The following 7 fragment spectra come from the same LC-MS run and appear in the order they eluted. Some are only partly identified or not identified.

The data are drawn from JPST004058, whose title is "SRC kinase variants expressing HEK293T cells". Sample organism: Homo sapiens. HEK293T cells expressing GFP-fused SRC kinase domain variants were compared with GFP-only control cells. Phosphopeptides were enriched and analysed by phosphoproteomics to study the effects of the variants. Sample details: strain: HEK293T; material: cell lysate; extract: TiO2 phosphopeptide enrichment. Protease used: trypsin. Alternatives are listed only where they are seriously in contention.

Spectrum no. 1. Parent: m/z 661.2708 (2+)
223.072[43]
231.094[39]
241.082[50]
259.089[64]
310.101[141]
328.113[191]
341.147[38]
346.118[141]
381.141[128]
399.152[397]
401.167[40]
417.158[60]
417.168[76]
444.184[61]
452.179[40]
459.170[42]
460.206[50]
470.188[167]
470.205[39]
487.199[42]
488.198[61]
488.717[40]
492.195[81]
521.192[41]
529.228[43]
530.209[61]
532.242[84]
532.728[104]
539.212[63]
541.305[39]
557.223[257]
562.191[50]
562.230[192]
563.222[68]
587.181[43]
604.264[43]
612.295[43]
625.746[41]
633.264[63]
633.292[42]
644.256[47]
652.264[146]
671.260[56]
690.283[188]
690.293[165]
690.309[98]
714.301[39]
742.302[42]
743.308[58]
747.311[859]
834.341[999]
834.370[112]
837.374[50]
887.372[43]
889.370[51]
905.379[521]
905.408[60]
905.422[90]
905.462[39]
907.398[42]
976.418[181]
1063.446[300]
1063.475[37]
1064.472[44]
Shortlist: {"EESAASGGAAY[Phospho]TK": "99%"}
Assignments: 562.230 = y4 | 633.264 = y5 | 690.283 = y6 | 747.311 = y7 | 834.341 = y8 | 905.379 = y9 | 976.418 = y10 | 488.717 = y10²⁺ | 1063.446 = y11 | 259.089 = b2 | 346.118 = b3 | 417.158 = b4 | 488.198 = b5 | 887.372 = y9-H2O | 444.184 = y9-H2O²⁺ | 241.082 = b2-H2O | 328.113 = b3-H2O | 399.152 = b4-H2O | 470.188 = b5-H2O | 557.223 = b6-H2O | 671.260 = b8-H2O | 742.302 = b9-H2O | 231.094 = a2 | 460.206 = a5 | 652.264 = prec-H2O²⁺

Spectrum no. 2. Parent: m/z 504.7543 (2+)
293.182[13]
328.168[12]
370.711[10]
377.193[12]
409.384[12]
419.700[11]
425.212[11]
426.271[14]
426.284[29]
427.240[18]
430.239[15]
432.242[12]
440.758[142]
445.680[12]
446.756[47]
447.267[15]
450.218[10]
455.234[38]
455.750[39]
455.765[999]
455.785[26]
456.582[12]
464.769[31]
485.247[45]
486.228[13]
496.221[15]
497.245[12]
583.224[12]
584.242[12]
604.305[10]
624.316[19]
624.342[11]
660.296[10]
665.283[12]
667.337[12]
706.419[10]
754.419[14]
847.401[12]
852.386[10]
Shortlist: {"GLVRPGS[Phospho]SR": "50%", "GLVRPGSS[Phospho]R": "40%"}
Assignments, taking the likeliest candidate: 583.224 = y5 | 419.700 = y7²⁺ | 426.284 = b4 | 485.247 = y5-H3PO4 | 370.711 = y7-H3PO4²⁺ | 455.765 = prec-H3PO4²⁺

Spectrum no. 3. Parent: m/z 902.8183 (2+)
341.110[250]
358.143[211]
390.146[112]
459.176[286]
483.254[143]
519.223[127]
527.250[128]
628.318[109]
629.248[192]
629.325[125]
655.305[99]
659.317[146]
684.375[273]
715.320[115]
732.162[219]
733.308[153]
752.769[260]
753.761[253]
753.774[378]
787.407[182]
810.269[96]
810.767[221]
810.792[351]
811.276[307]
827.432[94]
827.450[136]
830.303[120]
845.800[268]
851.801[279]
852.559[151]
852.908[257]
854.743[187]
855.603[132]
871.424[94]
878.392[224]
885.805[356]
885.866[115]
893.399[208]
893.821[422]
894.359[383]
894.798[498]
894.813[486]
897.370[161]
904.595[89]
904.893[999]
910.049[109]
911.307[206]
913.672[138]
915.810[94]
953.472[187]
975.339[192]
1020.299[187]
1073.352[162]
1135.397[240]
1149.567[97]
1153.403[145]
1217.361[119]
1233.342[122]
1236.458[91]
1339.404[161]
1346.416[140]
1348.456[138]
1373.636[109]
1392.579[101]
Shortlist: {"NADGTIC[Carbamidomethyl]YDS[Phospho]THY[Phospho]K": "35%", "NADGTIC[Carbamidomethyl]Y[Phospho]DS[Phospho]THYK": "15%", "NADGT[Phospho]IC[Carbamidomethyl]YDSTHY[Phospho]K": "15%", "NADGTIC[Carbamidomethyl]Y[Phospho]DSTHY[Phospho]K": "10%"}
Assignments, taking the likeliest candidate: 390.146 = y2 | 1073.352 = y7 | 752.769 = y11²⁺ | 810.269 = y12²⁺ | 845.800 = y13²⁺ | 358.143 = b4 | 459.176 = b5 | 1135.397 = y8-H3PO4 | 341.110 = b4-NH3 | 893.821 = prec-H2O²⁺

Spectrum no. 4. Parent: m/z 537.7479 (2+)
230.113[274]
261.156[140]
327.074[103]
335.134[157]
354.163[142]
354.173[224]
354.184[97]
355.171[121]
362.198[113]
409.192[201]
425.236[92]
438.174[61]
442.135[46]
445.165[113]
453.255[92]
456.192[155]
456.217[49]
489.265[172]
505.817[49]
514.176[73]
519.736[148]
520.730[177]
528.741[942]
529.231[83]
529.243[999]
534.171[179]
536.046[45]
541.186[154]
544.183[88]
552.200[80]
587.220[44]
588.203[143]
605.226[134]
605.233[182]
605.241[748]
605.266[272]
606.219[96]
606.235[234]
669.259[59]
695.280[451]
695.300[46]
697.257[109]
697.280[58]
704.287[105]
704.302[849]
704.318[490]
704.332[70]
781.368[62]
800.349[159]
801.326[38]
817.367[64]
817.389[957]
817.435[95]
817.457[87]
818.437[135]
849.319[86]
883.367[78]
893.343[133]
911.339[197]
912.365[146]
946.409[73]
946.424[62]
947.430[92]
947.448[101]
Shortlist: {"QELVY[Phospho]TNK": "99%"}
Assignments: 261.156 = y2 | 362.198 = y3 | 605.233 = y4 | 704.302 = y5 | 817.389 = y6 | 409.192 = y6²⁺ | 946.424 = y7 | 587.220 = y4-H2O | 588.203 = y4-NH3 | 800.349 = y6-NH3 | 354.163 = b3-NH3 | 695.280 = b5-H2O | 911.339 = b7-NH3 | 230.113 = a2 | 528.741 = prec-H2O²⁺ | 529.231 = prec-NH3²⁺ | 456.192 = int(LVY[Phospho]) | 529.243 = prec-H2O²⁺ M+1

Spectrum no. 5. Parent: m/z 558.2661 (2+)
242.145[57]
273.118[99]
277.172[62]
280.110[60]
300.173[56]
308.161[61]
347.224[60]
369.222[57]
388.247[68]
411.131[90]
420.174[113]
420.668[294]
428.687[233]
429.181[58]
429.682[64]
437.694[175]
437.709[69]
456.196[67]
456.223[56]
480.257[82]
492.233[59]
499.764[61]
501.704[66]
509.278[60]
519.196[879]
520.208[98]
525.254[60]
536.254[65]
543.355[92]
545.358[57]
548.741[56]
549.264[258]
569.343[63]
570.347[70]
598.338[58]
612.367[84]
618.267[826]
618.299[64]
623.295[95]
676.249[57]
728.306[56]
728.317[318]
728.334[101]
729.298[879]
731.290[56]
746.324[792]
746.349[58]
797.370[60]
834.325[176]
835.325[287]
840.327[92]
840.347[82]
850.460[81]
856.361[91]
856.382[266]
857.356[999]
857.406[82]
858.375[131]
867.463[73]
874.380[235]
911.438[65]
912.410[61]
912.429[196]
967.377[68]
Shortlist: {"AGIQQVY[Phospho]TR": "99%"}
Assignments: 519.196 = y3 | 618.267 = y4 | 746.324 = y5 | 874.380 = y6 | 437.694 = y6²⁺ | 728.317 = y5-H2O | 729.298 = y5-NH3 | 856.361 = y6-H2O | 857.356 = y6-NH3 | 428.687 = y6-H2O²⁺ | 429.181 = y6-NH3²⁺ | 480.257 = b5-H2O | 509.278 = prec-H3PO4²⁺ | 549.264 = prec-H2O²⁺ | 429.682 = y6-NH3²⁺ M+1

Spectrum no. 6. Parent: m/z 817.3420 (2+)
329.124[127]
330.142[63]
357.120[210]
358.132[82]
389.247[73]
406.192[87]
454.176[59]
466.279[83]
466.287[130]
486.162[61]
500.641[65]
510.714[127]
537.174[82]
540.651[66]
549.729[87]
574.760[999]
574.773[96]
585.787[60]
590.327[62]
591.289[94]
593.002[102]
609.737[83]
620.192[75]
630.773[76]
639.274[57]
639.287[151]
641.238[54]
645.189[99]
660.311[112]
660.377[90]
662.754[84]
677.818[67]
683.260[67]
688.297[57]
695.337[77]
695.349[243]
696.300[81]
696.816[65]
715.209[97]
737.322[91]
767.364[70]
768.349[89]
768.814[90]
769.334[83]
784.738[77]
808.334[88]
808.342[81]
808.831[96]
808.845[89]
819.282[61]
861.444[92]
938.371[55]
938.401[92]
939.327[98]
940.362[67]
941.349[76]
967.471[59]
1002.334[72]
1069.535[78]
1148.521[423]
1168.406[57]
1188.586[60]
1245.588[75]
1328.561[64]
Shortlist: {"Y[Phospho]LEPLY[Phospho]NDYRK": "99%"}
Assignments: 466.279 = y3 | 695.349 = y5 | 938.371 = y6 | 1148.521 = y8 | 574.760 = y8²⁺ | 639.287 = y9²⁺ | 357.120 = b2 | 486.162 = b3 | 696.300 = b5 | 939.327 = b6 | 1168.406 = b8 | 630.773 = y9-NH3²⁺ | 329.124 = a2 | 768.349 = prec-H3PO4²⁺ | 808.334 = prec-H2O²⁺ | 808.831 = prec-NH3²⁺ | 454.176 = int(PLY[Phospho])

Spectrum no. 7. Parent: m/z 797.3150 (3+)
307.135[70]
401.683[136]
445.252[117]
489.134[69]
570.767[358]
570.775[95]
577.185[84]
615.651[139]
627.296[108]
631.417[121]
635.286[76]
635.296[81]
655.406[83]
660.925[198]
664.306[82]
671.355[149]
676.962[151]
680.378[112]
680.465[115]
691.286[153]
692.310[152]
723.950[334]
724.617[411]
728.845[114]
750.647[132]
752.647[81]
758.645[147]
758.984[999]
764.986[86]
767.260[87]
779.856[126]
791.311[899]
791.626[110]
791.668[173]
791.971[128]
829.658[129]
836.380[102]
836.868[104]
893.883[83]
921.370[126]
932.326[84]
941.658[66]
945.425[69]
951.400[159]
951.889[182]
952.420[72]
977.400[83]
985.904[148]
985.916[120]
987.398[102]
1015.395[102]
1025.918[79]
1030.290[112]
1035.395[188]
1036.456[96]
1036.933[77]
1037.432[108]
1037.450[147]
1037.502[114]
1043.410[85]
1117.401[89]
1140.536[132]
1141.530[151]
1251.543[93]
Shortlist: {"GY[Phospho]TSDDDTWEPEIHLEDC[Carbamidomethyl]K": "60%", "GYTS[Phospho]DDDTWEPEIHLEDC[Carbamidomethyl]K": "25%"}
Assignments, taking the likeliest candidate: 664.306 = y5 | 1140.536 = y9 | 570.775 = y9²⁺ | 635.296 = y10²⁺ | 836.380 = y13²⁺ | 893.883 = y14²⁺ | 951.400 = y15²⁺ | 489.134 = b4 | 1251.543 = y10-H2O | 985.904 = y16-H2O²⁺ | 1036.933 = y17-NH3²⁺ | 791.311 = prec-H2O³⁺ | 791.626 = prec-NH3³⁺ | 1037.432 = y17-NH3²⁺ M+1 | 1141.530 = y9 M+1